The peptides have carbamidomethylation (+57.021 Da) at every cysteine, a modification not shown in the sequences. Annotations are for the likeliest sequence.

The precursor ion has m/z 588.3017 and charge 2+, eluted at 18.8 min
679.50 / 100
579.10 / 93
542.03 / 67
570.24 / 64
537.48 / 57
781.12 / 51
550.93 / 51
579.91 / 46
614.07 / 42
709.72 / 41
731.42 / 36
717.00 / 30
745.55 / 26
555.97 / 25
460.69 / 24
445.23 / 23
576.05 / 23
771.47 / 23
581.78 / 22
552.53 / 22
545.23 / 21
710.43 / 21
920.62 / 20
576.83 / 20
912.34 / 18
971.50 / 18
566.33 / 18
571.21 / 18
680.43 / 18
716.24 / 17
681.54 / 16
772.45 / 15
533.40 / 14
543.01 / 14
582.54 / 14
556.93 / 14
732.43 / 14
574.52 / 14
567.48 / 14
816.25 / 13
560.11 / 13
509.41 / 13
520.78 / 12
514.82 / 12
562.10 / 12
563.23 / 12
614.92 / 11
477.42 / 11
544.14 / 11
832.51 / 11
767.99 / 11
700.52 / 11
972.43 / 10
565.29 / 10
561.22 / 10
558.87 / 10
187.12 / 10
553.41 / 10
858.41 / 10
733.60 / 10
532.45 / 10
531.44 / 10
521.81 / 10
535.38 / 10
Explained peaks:
- 731.42: y8
- 832.51: y9 +T
- 445.23: b4
- 700.52: b7 +PAS
- 771.47: b8 +A
- 858.41: b9 +S
- 971.50: b10 +L
- 550.93: b11^2+ +E
- 187.12: y2-H2O
- 545.23: y6-H2O
- 542.03: b5 or b11-H2O^2+
- 579.10: p-H2O^2+
- 732.43: y8 isotope
- 972.43: b10 isotope
Peptide call: TKNTPASASLEG (confidence 99%)
PTMs: none
Chemical formula: C48H82N14O20
Precursor error: +5.0 ppm
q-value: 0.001
Cleavage: one end was not made by the enzyme
Residues the ladder does not order: T1-N3, P5-S7

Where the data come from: Sample details: run type: standard; material: synthetic tryptic peptide pool. These are CID spectra acquired on Orbitrap Fusion ETD. The fragment scans are low resolution (about ±0.5 m/z). The sample consists of synthetic peptides.